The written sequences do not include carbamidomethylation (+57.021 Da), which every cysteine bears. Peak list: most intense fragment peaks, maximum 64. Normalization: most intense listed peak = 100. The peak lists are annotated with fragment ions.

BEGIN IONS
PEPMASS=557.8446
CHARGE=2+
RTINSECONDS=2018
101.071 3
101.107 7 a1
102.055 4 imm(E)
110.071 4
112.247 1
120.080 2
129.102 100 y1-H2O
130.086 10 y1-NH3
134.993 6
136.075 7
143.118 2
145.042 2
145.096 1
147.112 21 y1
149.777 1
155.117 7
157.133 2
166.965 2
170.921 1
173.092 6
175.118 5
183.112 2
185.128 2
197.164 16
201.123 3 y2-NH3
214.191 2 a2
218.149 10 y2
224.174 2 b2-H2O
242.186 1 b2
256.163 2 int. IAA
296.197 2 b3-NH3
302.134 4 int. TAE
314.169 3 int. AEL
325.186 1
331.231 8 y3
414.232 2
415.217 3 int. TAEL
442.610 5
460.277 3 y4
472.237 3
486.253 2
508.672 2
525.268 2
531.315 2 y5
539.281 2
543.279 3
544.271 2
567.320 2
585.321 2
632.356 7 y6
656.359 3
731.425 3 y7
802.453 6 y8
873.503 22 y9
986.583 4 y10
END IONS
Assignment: KIAAVTAELAK (confident)
Modified residues: none
Molecular formula: C50H91N13O15
Theoretical neutral mass: 1113.6758 Da
Bond coverage: 10 of 10
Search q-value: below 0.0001
Protein match: Chaperone protein ClpB (clpB, A0AA87TF51)
Residues: 512-522
Precursor neutral mass: 1113.675 Da

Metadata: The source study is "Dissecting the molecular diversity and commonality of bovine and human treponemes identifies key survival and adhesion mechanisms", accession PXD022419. Sample conditions: material: cell pellet. enzyme=trypsin. The instrument was Q Exactive.